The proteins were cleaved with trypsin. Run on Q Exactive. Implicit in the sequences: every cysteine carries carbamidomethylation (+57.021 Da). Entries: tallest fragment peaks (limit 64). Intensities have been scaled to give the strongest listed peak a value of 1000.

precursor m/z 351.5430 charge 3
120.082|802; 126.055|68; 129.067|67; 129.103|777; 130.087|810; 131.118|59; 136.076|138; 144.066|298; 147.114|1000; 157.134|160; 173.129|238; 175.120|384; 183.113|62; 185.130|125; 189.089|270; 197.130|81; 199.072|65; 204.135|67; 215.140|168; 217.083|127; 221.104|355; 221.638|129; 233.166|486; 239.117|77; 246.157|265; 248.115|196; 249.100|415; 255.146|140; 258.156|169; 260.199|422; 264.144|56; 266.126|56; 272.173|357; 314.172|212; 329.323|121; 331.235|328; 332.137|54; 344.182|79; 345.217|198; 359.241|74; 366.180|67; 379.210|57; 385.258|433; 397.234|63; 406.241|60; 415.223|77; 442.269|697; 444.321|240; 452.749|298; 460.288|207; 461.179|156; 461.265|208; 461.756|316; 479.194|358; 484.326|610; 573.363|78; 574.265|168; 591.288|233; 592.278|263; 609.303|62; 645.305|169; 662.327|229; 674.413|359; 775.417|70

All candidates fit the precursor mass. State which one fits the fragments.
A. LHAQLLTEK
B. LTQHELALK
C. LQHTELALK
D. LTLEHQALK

Chosen: C (LQHTELALK). Count the b and y ions that match: 1 for A, 7 for B, 9 for C and 4 for D.

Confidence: 99%
Peaks accounted for:
147.114  y1 +K
260.199  y2 +L
331.235  y3 +A
444.321  y4 +L
573.363  y5 +E
674.413  y6 +T
406.241  y7^2 +H
379.210  b3 +LQH
609.303  b5 +TE
129.103  y1-H2O
130.087  y1-NH3
397.234  y7-H2O^2
461.265  y8-H2O^2
461.756  y8-NH3^2
591.288  b5-H2O
592.278  b5-NH3
775.417  b7-H2O
314.172  internal ELA
344.182  internal TEL
415.223  internal TELA